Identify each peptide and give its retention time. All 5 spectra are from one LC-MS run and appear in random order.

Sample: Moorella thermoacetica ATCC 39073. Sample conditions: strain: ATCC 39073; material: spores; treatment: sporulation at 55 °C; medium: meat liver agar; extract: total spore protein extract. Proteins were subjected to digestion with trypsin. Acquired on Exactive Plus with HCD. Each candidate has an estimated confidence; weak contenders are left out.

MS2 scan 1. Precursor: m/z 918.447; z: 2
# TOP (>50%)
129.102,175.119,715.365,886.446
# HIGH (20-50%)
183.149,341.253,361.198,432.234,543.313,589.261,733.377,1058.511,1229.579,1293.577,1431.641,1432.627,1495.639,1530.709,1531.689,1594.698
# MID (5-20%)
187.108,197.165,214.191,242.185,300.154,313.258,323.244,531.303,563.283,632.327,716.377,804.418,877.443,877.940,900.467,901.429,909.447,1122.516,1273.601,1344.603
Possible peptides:
* KIVSDGNGM[+15.9949]NAW[+15.9949]VAWR (confidence 0.90)
Annotated peaks:
- 175.119: y1
- 214.191: a2
- 242.185: b2
- 313.258: a3
- 323.244: b3-H2O
- 341.253: b3
- 361.198: y2
- 432.234: y3
- 531.303: y4
- 543.313: b5
- 733.377: y5
- 804.418: y6
- 886.446: prec-CH4SO²⁺
- 901.429: y7-NH3
- 909.447: prec-H2O²⁺
- 1058.511: y9-CH4SO
- 1122.516: y9
- 1229.579: y11-CH4SO
- 1293.577: y11
- 1344.603: y12-CH4SO
- 1431.641: y13-CH4SO
- 1495.639: y13
- 1530.709: y14-CH4SO
- 1594.698: y14
Eluted at 46.2 min

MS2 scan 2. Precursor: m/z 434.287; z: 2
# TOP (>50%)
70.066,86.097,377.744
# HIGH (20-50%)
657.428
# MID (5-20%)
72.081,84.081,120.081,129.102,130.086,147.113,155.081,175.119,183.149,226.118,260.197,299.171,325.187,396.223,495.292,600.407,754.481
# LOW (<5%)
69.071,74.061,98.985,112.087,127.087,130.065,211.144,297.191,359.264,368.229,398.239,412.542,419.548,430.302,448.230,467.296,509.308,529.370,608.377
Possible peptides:
* IPGAVAVLK (confidence 0.99)
Annotated peaks:
- 70.066: P immonium
- 72.081: V immonium
- 84.081: K-NH3 immonium
- 86.097: L/I immonium
- 127.087: int(PG-CO)
- 129.102: y1-H2O
- 130.086: y1-NH3
- 147.113: y1
- 155.081: int(PG)
- 183.149: a2
- 211.144: b2
- 226.118: int(PGA)
- 260.197: y2
- 299.171: int(GAVA)
- 325.187: int(PGAV)
- 359.264: y3
- 377.744: y8²⁺
- 396.223: int(PGAVA)
- 430.302: y4
- 495.292: int(PGAVAV)
- 509.308: b6
- 529.370: y5
- 600.407: y6
- 608.377: b7
- 657.428: y7
- 754.481: y8
Eluted at 62.0 min

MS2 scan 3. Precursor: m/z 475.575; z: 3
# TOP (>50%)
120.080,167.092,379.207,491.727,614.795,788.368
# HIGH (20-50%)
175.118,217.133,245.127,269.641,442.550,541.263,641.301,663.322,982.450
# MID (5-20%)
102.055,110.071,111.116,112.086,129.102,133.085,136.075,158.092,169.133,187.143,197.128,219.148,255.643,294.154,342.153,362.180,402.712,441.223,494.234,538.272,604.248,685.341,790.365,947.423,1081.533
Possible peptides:
* VPFVH[+57.0215]FFDGFR (confidence 0.90)
Annotated peaks:
- 110.071: H immonium
- 112.086: R-NH3 immonium
- 120.080: F immonium
- 158.092: y1-NH3
- 169.133: a2
- 175.118: y1
- 197.128: b2
- 217.133: int(PF-CO)
- 245.127: int(PF)
- 294.154: int(VH[+57.0215])
- 342.153: int(H[+57.0215]F)
- 362.180: y3-NH3
- 379.207: y3
- 441.223: int(FVH[+57.0215])
- 442.550: y10³⁺
- 491.727: y7²⁺
- 494.234: y4
- 538.272: int(PFVH[+57.0215])
- 541.263: y8²⁺
- 604.248: int(H[+57.0215]FFD)
- 614.795: y9²⁺
- 641.301: y5
- 663.322: y10²⁺
- 685.341: int(PFVH[+57.0215]F)
- 788.368: y6
- 982.450: y7
Eluted at 69.8 min

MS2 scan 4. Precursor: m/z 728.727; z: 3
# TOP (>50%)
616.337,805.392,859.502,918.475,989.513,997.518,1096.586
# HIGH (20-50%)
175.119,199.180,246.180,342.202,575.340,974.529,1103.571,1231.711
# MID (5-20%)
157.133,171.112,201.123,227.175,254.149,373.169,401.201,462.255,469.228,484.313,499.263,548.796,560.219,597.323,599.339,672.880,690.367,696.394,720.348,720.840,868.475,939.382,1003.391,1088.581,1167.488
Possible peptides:
* ASLEKPELEVVAIN[+0.9840]DITDVK (confidence 0.99)
Annotated peaks:
- 171.112: int(VA)
- 201.123: int(SL)
- 246.180: y2
- 254.149: b3-H2O
- 342.202: int(LEV)
- 401.201: b4
- 462.255: y4
- 469.228: int(PELE)
- 499.263: b9²⁺
- 548.796: b10²⁺
- 575.340: y5
- 690.367: y6
- 805.392: y7
- 868.475: b8
- 918.475: y8
- 989.513: y9
- 997.518: b9
- 1088.581: y10
- 1096.586: b10
Eluted at 58.5 min

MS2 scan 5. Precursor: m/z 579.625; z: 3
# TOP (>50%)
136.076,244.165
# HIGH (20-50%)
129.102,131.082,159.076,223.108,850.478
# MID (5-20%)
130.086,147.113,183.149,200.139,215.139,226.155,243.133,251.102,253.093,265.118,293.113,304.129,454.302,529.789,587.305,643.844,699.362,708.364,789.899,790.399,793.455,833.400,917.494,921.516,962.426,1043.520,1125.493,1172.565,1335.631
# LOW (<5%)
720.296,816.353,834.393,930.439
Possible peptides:
* ASYEIN[+0.9840]HAGPNQPIPK (confidence 0.99)
Annotated peaks:
- 129.102: y1-H2O
- 130.086: y1-NH3
- 131.082: a2
- 136.076: Y immonium
- 147.113: y1
- 159.076: b2
- 215.139: int(EI-CO)
- 223.108: int(SY-CO)
- 226.155: y2-H2O
- 243.133: int(EI)
- 244.165: y2
- 251.102: int(SY)
- 253.093: int(N[+0.9840]H)
- 265.118: int(YE-CO)
- 293.113: int(YE)
- 304.129: b3-H2O
- 454.302: y4
- 529.789: y10²⁺
- 587.305: y11²⁺
- 643.844: y12²⁺
- 699.362: y13-H2O²⁺
- 708.364: y13²⁺
- 789.899: y14²⁺
- 790.399: y14²⁺+i
- 793.455: y7
- 816.353: b7
- 850.478: y8
- 921.516: y9
Eluted at 33.9 min